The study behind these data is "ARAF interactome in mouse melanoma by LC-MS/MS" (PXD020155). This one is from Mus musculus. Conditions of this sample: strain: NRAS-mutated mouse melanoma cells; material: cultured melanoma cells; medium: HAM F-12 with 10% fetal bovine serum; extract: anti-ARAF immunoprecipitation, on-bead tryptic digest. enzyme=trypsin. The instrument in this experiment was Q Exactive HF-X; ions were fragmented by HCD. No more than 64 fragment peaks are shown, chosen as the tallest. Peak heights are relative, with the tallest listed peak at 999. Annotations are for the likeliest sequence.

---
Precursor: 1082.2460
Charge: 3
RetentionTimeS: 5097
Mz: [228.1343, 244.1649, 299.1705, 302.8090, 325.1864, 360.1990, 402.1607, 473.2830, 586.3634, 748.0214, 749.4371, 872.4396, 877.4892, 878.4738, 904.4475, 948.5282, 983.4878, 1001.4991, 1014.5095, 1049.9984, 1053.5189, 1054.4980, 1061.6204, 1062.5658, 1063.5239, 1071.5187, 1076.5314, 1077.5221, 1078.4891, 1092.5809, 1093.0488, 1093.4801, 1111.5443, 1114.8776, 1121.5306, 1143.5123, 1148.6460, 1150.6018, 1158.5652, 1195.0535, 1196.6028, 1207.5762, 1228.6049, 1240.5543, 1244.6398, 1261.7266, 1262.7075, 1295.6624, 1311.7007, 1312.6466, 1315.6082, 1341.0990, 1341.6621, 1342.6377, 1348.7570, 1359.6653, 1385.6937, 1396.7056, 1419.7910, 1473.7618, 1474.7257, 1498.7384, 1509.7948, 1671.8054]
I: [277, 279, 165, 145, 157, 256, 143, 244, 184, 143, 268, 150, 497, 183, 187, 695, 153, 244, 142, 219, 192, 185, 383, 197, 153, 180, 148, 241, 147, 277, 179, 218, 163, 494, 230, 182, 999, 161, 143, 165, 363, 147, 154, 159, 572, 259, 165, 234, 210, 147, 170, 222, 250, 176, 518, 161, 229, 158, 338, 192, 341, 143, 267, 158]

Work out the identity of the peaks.
1148.6460 y10 | 948.5282 y8 | 1348.7570 y12 | 877.4892 y7 | 1061.6204 y9 | 1196.6028 b12 | 1419.7910 y13 | 228.1343 internal QV | 1092.5809 b23++ | 749.4371 y6 | 1509.7948 b15 | 1261.7266 y11 | 360.1990 y3 | 473.2830 y4 | 1295.6624 b13 | 1473.7618 y29++ | 586.3634 y5 | 299.1705 b3 | 1396.7056 b14 | 983.4878 b21-H2O++

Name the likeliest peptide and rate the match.
IANPVEGSSGRQVTITGSAASISLAQYLINAR
Confidence: 98%

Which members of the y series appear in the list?
y3, y4, y5, y6, y7, y8, y9, y10, y11, y12, y13 and y29.

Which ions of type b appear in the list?
b3, b12, b13, b14, b15 and b23.